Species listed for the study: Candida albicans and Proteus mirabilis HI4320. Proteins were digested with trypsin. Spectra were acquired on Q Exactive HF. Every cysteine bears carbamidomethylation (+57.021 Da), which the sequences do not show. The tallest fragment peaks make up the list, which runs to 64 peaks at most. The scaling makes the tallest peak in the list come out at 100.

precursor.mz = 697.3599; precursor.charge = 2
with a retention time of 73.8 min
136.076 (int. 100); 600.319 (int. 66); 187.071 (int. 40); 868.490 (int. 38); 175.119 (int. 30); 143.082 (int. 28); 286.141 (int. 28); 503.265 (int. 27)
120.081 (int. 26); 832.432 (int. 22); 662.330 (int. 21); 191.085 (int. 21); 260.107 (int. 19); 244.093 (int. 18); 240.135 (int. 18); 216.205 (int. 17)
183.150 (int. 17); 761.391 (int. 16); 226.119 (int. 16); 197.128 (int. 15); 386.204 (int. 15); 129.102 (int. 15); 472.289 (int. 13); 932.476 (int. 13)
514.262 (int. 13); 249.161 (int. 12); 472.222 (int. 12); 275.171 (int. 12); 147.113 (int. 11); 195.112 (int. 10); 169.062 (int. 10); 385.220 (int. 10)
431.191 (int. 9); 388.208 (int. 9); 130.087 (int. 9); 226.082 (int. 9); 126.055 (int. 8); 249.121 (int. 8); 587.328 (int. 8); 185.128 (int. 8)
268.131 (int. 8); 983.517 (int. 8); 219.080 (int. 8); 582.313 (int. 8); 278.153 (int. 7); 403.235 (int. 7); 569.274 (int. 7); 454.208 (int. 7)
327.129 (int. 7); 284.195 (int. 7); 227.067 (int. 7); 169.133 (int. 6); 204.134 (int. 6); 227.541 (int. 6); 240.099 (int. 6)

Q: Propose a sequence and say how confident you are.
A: EGVYIAVMQQAGK, 99%

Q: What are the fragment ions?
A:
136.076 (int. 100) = imm. Y; 600.319 (int. 66) = n/a; 187.071 (int. 40) = b(2); 868.490 (int. 38) = n/a; 175.119 (int. 30) = n/a; 143.082 (int. 28) = n/a; 286.141 (int. 28) = b(3); 503.265 (int. 27) = n/a
120.081 (int. 26) = n/a; 832.432 (int. 22) = y(8); 662.330 (int. 21) = y(6); 191.085 (int. 21) = n/a; 260.107 (int. 19) = n/a; 244.093 (int. 18) = n/a; 240.135 (int. 18) = n/a; 216.205 (int. 17) = n/a
183.150 (int. 17) = n/a; 761.391 (int. 16) = y(7); 226.119 (int. 16) = n/a; 197.128 (int. 15) = n/a; 386.204 (int. 15) = y(4)-17; 129.102 (int. 15) = y(1)-18; 472.289 (int. 13) = n/a; 932.476 (int. 13) = n/a
514.262 (int. 13) = y(5)-17; 249.161 (int. 12) = n/a; 472.222 (int. 12) = n/a; 275.171 (int. 12) = y(3); 147.113 (int. 11) = y(1); 195.112 (int. 10) = n/a; 169.062 (int. 10) = b(2)-18; 385.220 (int. 10) = y(4)-18
431.191 (int. 9) = b(4)-18; 388.208 (int. 9) = n/a; 130.087 (int. 9) = y(1)-17; 226.082 (int. 9) = n/a; 126.055 (int. 8) = n/a; 249.121 (int. 8) = n/a; 587.328 (int. 8) = n/a; 185.128 (int. 8) = n/a
268.131 (int. 8) = b(3)-18; 983.517 (int. 8) = n/a; 219.080 (int. 8) = n/a; 582.313 (int. 8) = n/a; 278.153 (int. 7) = n/a; 403.235 (int. 7) = y(4); 569.274 (int. 7) = n/a; 454.208 (int. 7) = n/a
327.129 (int. 7) = n/a; 284.195 (int. 7) = int IAV; 227.067 (int. 7) = n/a; 169.133 (int. 6) = n/a; 204.134 (int. 6) = y(2); 227.541 (int. 6) = n/a; 240.099 (int. 6) = n/a